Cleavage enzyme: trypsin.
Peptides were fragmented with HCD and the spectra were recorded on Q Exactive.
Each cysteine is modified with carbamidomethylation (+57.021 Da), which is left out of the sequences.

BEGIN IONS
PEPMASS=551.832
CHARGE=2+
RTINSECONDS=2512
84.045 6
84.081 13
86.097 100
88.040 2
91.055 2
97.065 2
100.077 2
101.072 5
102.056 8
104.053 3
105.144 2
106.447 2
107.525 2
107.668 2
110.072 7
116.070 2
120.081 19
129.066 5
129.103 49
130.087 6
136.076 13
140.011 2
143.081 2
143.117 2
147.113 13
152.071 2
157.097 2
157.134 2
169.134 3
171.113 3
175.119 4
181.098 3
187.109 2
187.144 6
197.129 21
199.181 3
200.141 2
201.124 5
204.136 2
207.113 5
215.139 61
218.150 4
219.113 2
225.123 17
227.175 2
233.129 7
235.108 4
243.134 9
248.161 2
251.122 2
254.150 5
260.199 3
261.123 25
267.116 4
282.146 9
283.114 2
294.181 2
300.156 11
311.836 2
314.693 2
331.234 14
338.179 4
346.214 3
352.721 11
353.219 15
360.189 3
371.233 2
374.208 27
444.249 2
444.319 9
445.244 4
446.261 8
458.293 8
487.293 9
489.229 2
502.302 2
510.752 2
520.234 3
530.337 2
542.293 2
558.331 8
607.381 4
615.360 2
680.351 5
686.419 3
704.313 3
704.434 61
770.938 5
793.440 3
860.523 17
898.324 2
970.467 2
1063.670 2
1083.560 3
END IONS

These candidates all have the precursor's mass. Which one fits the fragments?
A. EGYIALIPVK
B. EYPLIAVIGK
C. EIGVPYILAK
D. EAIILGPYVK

Final answer: C, EIGVPYILAK. b and y ions matched: 1 for A, 2 for B, 10 for C and 1 for D.

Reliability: 99%
Peaks accounted for:
84.045  E-H2O immonium
84.081  K-NH3 immonium
86.097  L/I immonium
102.056  a1
129.103  y1-H2O
130.087  y1-NH3
136.076  Y immonium
143.117  int IG-CO
147.113  y1
157.097  int GV
169.134  int VP-CO
171.113  int IG
197.129  int VP
199.181  int IL-CO
200.141  y2-H2O
201.124  y2-NH3
215.139  a2
218.150  y2
225.123  b2-H2O
227.175  int IL
233.129  int PY-CO
243.134  b2
254.150  int GVP
261.123  int PY
282.146  b3-H2O
300.156  b3
331.234  y3
352.721  y6++
360.189  int VPY
374.208  int PYI
444.319  y4
487.293  int PYIL
558.331  int PYILA
607.381  y5
704.434  y6
860.523  y8